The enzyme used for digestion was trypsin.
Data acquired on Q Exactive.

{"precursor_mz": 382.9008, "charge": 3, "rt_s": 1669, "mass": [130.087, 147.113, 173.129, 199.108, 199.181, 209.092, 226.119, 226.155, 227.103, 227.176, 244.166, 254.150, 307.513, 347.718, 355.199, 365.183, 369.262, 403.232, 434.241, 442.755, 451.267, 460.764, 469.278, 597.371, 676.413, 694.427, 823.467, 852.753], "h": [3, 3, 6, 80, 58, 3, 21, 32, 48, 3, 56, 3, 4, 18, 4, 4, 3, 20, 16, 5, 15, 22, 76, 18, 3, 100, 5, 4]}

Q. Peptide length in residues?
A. Its length is 10 residues.

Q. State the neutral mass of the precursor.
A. The m/z less the proton mass (1.00728), all multiplied by 3, is 1145.681 Da.

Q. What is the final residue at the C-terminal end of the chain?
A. Lysine, K.

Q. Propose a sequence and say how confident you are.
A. LLPEPKPQPK
Probability: 99%

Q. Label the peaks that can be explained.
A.
147.113: y1
244.166: y2
469.278: y4
597.371: y5
694.427: y6
347.718: y6(2+)
823.467: y7
460.764: y8(2+)
307.513: y8(3+)
227.176: b2
130.087: y1-17
226.155: y2-18
355.199: y3-17
451.267: y4-18
403.232: y7-18(2+)
199.181: a2
199.108: PE-28 internal
209.092: PE-18 internal
226.119: PQ internal
227.103: PE internal